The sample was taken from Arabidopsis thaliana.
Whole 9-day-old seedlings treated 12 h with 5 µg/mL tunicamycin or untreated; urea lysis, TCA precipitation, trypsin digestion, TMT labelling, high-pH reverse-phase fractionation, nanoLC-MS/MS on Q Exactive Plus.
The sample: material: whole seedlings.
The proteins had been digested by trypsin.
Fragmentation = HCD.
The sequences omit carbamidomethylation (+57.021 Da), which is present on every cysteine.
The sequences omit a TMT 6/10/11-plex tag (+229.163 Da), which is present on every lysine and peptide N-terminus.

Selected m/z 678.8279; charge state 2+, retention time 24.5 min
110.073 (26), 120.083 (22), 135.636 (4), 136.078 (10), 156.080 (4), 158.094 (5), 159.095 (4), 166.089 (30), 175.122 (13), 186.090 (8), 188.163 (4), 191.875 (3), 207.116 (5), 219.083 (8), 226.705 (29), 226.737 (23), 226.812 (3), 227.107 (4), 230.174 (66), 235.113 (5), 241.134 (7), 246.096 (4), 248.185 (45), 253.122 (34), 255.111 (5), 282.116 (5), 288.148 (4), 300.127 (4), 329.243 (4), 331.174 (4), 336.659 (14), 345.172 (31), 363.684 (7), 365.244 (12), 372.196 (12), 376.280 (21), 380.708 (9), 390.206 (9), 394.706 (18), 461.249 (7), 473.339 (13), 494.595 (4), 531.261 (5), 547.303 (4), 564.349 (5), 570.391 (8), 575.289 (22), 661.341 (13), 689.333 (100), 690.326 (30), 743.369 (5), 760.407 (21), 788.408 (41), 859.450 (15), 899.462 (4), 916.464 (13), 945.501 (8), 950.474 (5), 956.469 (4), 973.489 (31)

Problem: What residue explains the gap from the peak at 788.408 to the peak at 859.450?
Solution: The gap comes to 71.042. The residue that fits is alanine (A), residue mass 71.037.

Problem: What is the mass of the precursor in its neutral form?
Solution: In daltons, 1355.641, from (m/z − 1.00728) × 2.

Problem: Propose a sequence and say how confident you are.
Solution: CANNVAGGMSF
Match probability: 99%
Other possibilities: none

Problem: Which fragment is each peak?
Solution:
120.083	imm. F
166.089	y1
186.090	int. AGG
230.174	cleaved tag
235.113	y2-H2O
246.096	int. GGM
253.122	y2
390.206	b1
461.249	b2
575.289	b3
661.341	a4
689.333	b4
690.326	b4 M+1
760.407	a5
788.408	b5
859.450	b6
916.464	b7
945.501	a8
956.469	b8-NH3
973.489	b8

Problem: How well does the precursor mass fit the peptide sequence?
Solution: Using the theoretical m/z of 678.8155, one obtains an error of +18.2 ppm.

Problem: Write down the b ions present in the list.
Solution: b1, b2, b3, b4, b5, b6, b7 and b8.

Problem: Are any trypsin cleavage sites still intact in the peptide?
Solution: No missed cleavages.

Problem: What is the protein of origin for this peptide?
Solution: Protein RETICULATA-RELATED 3, chloroplastic (RER3, Q9C9Z2), residues 302 to 312; the same sequence is also encoded elsewhere (other genes: 1).